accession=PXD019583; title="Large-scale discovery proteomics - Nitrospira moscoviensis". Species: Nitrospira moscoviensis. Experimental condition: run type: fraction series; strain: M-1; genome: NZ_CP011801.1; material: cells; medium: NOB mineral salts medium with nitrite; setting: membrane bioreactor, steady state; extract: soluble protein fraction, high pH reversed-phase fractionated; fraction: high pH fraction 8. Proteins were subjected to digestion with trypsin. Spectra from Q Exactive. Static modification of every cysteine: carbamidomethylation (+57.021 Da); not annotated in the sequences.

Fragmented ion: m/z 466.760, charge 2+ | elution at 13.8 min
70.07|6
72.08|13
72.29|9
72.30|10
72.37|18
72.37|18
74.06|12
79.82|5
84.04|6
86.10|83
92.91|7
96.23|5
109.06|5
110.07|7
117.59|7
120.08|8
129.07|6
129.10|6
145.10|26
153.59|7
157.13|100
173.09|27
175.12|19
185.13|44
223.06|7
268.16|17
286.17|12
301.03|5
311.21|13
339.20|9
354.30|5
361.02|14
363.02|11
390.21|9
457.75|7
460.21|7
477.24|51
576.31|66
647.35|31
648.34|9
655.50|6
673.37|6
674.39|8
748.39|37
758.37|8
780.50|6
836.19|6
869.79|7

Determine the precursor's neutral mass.
(m/z − 1.00728) × 2 = 931.505 Da.

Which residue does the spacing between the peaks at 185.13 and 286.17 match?
A gap of 101.04 fits threonine (T), residue mass 101.05.

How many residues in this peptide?
Length: 9 residues.

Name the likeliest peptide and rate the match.
* ALTAVSNTR [near certain]

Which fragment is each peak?
a2 157.13, immonium L/I 86.10, y5 576.31, y4 477.24, b2 185.13, y7 748.39, y6 647.35, internal-TA 173.09, internal-TA-CO 145.10, y1 175.12, b3-H2O 268.16, immonium V 72.08, immonium T 74.06, b3 286.17, y3 390.21, b4-H2O 339.20, precursor-H2O++ 457.75, y4-NH3 460.21